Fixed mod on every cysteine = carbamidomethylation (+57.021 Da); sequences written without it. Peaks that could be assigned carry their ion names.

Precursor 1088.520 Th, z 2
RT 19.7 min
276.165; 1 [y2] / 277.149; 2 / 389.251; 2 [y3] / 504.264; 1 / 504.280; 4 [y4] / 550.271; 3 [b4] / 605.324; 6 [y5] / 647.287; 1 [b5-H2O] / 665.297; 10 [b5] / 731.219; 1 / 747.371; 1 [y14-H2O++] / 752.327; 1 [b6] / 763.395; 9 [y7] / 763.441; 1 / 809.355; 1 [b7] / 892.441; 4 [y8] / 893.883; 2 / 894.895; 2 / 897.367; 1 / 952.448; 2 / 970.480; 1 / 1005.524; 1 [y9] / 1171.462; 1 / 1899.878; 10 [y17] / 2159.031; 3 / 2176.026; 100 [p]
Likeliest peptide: IYLCDSGSQFLEGTTDITR (prob. 90%)
Modified residues: only the fixed ones; Molecular formula: C93H146N24O34S; Calculated monoisotopic mass: 2175.0154 Da; Explained intensity: 89%; Cleavages seen: 12 of 18; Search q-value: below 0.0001

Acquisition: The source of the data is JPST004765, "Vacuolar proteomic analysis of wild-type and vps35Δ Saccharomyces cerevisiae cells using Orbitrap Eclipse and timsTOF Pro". The sample was sourced from Saccharomyces cerevisiae. The sample: strain: BY4741; material: isolated vacuoles; genotype: wild type; time: stationary phase. Digestion: trypsin.